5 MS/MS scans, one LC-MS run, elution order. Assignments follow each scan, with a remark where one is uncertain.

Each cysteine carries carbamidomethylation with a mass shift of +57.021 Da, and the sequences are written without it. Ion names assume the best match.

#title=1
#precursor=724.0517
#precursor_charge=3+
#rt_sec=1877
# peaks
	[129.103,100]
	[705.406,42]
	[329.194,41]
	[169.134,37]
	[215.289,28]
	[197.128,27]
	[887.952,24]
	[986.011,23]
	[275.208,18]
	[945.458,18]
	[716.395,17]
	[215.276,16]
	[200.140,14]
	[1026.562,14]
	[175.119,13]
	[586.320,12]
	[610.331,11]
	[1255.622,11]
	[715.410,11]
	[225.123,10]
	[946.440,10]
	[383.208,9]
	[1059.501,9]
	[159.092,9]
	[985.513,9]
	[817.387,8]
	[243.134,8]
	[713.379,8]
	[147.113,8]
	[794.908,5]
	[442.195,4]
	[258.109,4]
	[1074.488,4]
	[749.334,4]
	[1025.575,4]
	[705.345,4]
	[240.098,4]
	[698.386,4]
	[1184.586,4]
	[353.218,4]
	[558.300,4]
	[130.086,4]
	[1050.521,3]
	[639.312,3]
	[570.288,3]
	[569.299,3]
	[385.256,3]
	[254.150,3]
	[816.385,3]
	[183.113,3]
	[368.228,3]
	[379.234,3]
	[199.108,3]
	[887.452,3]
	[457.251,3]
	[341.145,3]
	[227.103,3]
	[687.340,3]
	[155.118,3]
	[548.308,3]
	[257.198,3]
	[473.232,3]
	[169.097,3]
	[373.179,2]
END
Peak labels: y(1)-H2O at 129.103 | y(1)-NH3 at 130.086 | y(1) at 147.113 | Imm-W at 159.092 | b(2)-NH3 at 183.113 | b(2) at 200.140 | y(2)-H2O at 257.198 | y(2) at 275.208 | b(4)-NH3 at 379.234 | internal-PVW at 383.208 | internal-PATGN[Deamidated] at 442.195 | y(5) at 548.308 | internal-PATGN[Deamidated]K at 570.288 | y(7)-H2O at 698.386 | y(15)^2 at 713.379 | y(7) at 716.395 | y(16)^2 at 794.908 | y(17)^2 at 887.952 | y(19)^2 at 986.011 | y(11) at 1026.562
Peptide matches:
* AKPVWYAGRDPAAAPATGN[Deamidated]KK - 0.90
Calculated mass: 2169.1331 Da | Explained intensity: 40% | Cleavages seen: 9 of 20

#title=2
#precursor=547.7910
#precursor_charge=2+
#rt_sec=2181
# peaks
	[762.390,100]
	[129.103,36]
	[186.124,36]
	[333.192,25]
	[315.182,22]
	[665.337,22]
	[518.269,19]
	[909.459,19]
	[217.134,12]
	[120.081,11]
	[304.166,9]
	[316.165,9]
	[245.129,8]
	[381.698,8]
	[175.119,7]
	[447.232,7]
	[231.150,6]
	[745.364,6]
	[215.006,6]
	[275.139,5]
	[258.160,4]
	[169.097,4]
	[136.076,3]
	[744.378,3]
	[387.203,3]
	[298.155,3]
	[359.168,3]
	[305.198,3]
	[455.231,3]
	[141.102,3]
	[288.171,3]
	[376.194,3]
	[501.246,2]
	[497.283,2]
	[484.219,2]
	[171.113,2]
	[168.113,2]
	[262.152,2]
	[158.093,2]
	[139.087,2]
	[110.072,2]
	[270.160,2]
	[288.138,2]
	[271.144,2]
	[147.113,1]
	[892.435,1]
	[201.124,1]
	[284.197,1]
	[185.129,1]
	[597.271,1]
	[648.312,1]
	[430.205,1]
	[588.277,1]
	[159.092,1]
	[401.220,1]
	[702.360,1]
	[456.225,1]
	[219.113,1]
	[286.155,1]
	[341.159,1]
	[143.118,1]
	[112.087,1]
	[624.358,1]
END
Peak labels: Imm-R-NH3 at 112.087 | Imm-F at 120.081 | y(1)-NH3 at 158.093 | b(2)-H2O at 168.113 | b(2)-NH3 at 169.097 | y(1) at 175.119 | b(2) at 186.124 | internal-FP-CO at 217.134 | internal-FA at 219.113 | internal-FP at 245.129 | y(2) at 262.152 | a(3) at 305.198 | b(3)-H2O at 315.182 | b(3)-NH3 at 316.165 | b(3) at 333.192 | y(3)-NH3 at 359.168 | y(3) at 376.194 | y(7)^2 at 381.698 | internal-PFAA at 387.203 | y(4)-NH3 at 430.205 | y(4) at 447.232 | y(8)^2 at 455.231 | y(5)-NH3 at 501.246 | y(5) at 518.269 | internal-PFAANS at 588.277 | y(6)-NH3 at 648.312 | y(6) at 665.337 | b(7)-NH3 at 702.360 | y(7)-H2O at 744.378 | y(7)-NH3 at 745.364 | y(7) at 762.390 | y(8)-NH3 at 892.435 | y(8) at 909.459
Peptide matches:
* GKFPFAANSR - 0.99
Calculated mass: 1093.5669 Da | Explained intensity: 77% | Cleavages seen: 8 of 9

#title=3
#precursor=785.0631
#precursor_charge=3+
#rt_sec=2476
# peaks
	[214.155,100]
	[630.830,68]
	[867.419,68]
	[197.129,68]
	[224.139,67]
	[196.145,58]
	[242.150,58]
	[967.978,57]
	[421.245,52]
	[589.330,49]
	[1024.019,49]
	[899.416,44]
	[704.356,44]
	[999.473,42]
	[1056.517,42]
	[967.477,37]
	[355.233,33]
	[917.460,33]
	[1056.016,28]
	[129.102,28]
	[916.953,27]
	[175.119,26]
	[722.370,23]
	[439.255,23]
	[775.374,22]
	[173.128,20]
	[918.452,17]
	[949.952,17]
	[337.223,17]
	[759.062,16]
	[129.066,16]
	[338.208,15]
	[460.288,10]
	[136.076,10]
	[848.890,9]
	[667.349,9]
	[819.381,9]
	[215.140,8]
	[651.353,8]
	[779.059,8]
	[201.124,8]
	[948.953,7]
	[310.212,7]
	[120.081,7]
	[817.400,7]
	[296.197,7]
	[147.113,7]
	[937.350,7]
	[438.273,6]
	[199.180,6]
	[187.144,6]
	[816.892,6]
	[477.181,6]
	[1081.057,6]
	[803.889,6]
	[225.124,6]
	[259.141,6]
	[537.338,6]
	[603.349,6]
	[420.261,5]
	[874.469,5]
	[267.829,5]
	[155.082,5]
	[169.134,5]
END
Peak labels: internal-TV-CO at 173.128 | y(1) at 175.119 | internal-IT-CO at 187.144 | internal-IT-H2O at 197.129 | internal-TV at 201.124 | a(2) at 214.155 | internal-IT at 215.140 | b(2)-H2O at 224.139 | b(2)-NH3 at 225.124 | b(2) at 242.150 | y(2)-NH3 at 259.141 | b(3)-H2O at 337.223 | b(3)-NH3 at 338.208 | b(3) at 355.233 | b(4)-H2O at 438.273 | b(4)-NH3 at 439.255 | y(4) at 460.288 | b(5)-H2O at 537.338 | y(5) at 589.330 | y(11)^2 at 630.830 | y(6) at 704.356 | y(14)^2 at 775.374 | p-NH3^3 at 779.059 | y(15)-CH4SO^2 at 816.892 | y(15)-CH4SO^2 iso1 at 817.400 | y(7) at 819.381 | y(15)^2 at 848.890 | y(16)-CH4SO^2 at 867.419 | y(16)^2 at 899.416 | y(17)-CH4SO^2 at 916.953 | y(17)-CH4SO^2 iso1 at 917.460 | y(8) at 918.452 | y(17)^2 at 948.953 | y(18)-CH4SO^2 at 967.477 | y(18)-CH4SO^2 iso1 at 967.978 | y(18)^2 at 999.473 | y(19)-CH4SO^2 at 1024.019 | y(19)^2 at 1056.016 | y(19)^2 iso1 at 1056.517
Peptide matches:
* QLITVTM[Oxidation]SSDSRVVDDELATR selected as M+1 - 0.99
Calculated mass: 2351.1639 Da | Explained intensity: 78% | Cleavages seen: 13 of 20

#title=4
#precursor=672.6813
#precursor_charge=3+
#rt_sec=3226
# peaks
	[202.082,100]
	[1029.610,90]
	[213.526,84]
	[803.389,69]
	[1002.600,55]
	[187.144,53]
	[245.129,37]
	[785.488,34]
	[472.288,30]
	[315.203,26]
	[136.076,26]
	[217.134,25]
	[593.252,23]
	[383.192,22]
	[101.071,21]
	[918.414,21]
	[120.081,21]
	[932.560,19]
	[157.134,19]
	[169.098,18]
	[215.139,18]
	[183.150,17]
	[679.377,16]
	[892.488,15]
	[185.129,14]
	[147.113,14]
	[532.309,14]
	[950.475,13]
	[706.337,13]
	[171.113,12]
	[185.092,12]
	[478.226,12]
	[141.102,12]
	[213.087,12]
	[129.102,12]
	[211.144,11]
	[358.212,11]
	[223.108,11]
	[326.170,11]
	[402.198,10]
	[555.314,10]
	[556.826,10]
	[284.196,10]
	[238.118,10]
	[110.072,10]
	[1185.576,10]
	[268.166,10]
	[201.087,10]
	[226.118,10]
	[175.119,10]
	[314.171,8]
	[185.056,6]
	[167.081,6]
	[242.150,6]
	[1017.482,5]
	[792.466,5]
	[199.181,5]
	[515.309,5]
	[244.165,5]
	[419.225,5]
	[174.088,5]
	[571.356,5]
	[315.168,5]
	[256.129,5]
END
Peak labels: Imm-Y at 136.076 | a(2) at 157.134 | y(1) at 175.119 | b(2) at 185.129 | y(7)^2 at 402.198 | y(4) at 478.226 | b(6) at 555.314 | y(5) at 593.252 | y(6) at 706.337 | y(7) at 803.389 | y(8) at 918.414 | y(9) at 1017.482 | y(11) at 1185.576
Peptide matches:
* AIAELGIYPAVDPLDSTS[Formyl]R - 0.35
* AIAELGIYPAVDPLDS[Formyl]TSR - 0.35
* AIAELGIYPAVDPLDST[Formyl]SR - 0.15
Same sequence; the site is what is uncertain.

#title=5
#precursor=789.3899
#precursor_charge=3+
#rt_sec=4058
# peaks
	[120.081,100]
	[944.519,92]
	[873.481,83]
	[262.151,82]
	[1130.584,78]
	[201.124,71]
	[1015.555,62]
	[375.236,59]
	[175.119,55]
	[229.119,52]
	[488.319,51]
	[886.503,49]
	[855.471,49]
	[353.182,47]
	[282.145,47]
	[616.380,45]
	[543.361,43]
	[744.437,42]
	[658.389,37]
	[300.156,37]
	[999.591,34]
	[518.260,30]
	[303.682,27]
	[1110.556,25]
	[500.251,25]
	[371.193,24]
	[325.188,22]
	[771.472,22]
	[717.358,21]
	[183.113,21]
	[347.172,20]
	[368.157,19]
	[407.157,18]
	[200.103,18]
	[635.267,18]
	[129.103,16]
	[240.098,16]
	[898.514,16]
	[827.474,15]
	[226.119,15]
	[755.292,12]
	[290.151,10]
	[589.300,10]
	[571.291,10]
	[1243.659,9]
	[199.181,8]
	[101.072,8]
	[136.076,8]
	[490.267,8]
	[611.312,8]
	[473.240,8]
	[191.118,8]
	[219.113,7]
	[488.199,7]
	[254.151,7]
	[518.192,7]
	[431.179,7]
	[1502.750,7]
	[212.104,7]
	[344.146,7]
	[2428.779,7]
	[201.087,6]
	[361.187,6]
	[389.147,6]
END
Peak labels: Imm-Q at 101.072 | Imm-F at 120.081 | y(1) at 175.119 | internal-AF-CO at 191.118 | internal-AQ at 200.103 | internal-AT[Formyl] at 201.087 | a(2) at 201.124 | internal-AF at 219.113 | b(2) at 229.119 | y(2) at 262.151 | b(3)-H2O at 282.145 | internal-AAF at 290.151 | b(3) at 300.156 | internal-DLD at 344.146 | internal-FAQ at 347.172 | b(4)-H2O at 353.182 | internal-AAFA at 361.187 | b(4) at 371.193 | y(3) at 375.236 | internal-FGSD at 407.157 | internal-SDLD at 431.179 | y(4) at 488.319 | a(5) at 490.267 | b(5)-H2O at 500.251 | b(5) at 518.260 | b(6)-H2O at 571.291 | b(6) at 589.300 | y(5) at 616.380 | b(7) at 717.358 | y(6) at 744.437 | y(7)-H2O at 855.471 | y(7) at 873.481 | y(8) at 944.519 | y(9) at 1015.555 | y(21)-NH3^2 at 1110.556 | y(10) at 1130.584 | y(11) at 1243.659 | y(14) at 1502.750
Peptide matches:
* EVAAFAQFGSDLDAAT[Formyl]QQLLSR - 0.90
Calculated mass: 2365.1550 Da | Explained intensity: 75% | Cleavages seen: 18 of 21

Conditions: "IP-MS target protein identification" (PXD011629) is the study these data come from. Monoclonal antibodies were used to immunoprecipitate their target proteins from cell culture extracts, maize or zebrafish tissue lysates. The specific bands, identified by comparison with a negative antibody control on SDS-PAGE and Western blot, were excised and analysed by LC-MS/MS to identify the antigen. The sample: material: SDS-PAGE gel band of immunoprecipitate; treatment: immunoprecipitation with monoclonal antibody; extract: antibody pull-down, in-gel digest. Digestion: trypsin. Peptide fragmentation: HCD.